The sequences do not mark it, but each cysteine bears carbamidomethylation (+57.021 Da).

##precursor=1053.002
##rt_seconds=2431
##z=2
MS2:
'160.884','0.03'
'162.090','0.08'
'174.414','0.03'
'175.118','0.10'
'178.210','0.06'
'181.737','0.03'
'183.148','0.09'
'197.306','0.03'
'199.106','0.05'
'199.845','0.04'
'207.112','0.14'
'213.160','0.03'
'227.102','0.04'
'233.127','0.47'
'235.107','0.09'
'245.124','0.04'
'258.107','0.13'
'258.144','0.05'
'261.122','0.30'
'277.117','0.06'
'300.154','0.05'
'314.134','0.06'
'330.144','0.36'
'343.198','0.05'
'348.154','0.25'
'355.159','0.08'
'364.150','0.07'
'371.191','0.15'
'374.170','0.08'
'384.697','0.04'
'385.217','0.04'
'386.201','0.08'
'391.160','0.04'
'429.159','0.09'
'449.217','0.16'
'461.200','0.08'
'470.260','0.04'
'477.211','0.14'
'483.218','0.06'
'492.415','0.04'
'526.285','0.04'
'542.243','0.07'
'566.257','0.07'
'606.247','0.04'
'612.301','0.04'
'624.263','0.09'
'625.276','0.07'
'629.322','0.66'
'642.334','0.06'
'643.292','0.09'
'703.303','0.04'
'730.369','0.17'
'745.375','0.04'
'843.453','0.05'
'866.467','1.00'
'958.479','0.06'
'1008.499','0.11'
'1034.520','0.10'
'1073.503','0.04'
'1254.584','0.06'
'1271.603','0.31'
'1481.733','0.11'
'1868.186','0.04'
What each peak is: 629.322: y5, 730.369: y6 +T, 843.453: y7 +L, 958.479: y8 +D, 1073.503: y9 +D, 1271.603: y11 +PT, 1481.733: y13 +PI, 261.122: b2 +(+26.02)-AY, 348.154: b3 +S, 624.263: b5 +FE, 258.144: y2-NH3, 385.217: y3-H2O, 386.201: y3-NH3, 612.301: y5-NH3, 1254.584: y11-NH3, 330.144: b3-H2O, 477.211: b4-H2O, 606.247: b5-H2O, 703.303: b6-H2O, 233.127: a2, 199.106: internal-PT, 207.112: internal-SF-CO, 227.102: internal-EP, 235.107: internal-SF, 258.107: internal-EQ, 277.117: internal-FE, 314.134: internal-PTD, 355.159: internal-PEQ, 364.150: internal-SFE, 374.170: internal-FEP, 429.159: internal-PTDD, 461.200: internal-SFEP, 483.218: internal-PEQQ, 542.243: internal-PTDDL, 643.292: internal-PTDDLT
Possible sequences:
* (+26.02)-AYSFEPIPTDDLTPEQQK, probability 85%
Mods: an acetaldehyde adduct on the N-terminus; Matched intensity: 63%; Observed mass: 2103.989 Da

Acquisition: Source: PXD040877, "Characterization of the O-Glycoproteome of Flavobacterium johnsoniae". Derived from Flavobacterium johnsoniae UW101. Conditions of this sample: strain: UW101; material: soluble fraction; extract: SDS-PAGE gel bands, trypsin digest. Proteins were digested with trypsin. Run on Orbitrap Fusion Lumos.